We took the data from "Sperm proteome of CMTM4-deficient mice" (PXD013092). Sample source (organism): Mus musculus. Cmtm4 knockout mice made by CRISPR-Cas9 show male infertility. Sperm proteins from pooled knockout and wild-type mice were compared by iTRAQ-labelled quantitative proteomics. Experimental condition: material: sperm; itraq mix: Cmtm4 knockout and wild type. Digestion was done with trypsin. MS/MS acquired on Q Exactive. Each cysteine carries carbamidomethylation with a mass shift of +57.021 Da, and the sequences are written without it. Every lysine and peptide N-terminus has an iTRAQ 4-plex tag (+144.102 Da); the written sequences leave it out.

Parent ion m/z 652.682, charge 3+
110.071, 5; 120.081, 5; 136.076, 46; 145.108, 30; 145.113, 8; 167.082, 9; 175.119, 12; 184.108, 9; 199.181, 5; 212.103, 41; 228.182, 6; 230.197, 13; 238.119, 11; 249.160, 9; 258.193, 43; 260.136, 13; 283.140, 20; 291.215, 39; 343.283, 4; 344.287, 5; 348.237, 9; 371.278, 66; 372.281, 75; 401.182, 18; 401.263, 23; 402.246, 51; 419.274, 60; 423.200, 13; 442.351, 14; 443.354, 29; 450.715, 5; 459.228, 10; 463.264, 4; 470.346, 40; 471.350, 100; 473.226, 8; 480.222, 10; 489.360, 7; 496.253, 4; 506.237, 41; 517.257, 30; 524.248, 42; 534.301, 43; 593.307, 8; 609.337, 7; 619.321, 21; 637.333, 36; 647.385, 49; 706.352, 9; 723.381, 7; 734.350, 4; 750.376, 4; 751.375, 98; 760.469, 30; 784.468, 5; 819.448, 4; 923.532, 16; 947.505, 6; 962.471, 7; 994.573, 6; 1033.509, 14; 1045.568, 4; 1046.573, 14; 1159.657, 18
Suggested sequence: DYTINPNAYLLDQK (0.99)
Mods: only the fixed ones; Chemical formula: C83[13C]6H138N20[15N]2O27; Backbone bonds with an ion: 12 of 13; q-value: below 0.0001; Protein's organism: Mus musculus; Observed mass: 1955.024 Da; Order not shown by the fragments: P6-N7
Identified fragments:
immonium Y	136.076
whole tag	145.108
internal NP-CO	184.108
internal NP	212.103
b(1)+	260.136
internal PNA	283.140
y(1)+	291.215
y(2)-H2O+	401.263
y(2)-NH3+	402.246
y(2)+	419.274
b(2)+	423.200
a(3)+	496.253
b(3)-H2O+	506.237
b(3)+	524.248
y(3)+	534.301
a(4)+	609.337
b(4)-H2O+	619.321
b(4)+	637.333
y(4)+	647.385
a(5)+	723.381
b(5)-NH3+	734.350
b(5)+	751.375
y(5)+	760.469
y(6)+	923.532
b(7)+	962.471
y(7)+	994.573
b(8)+	1033.509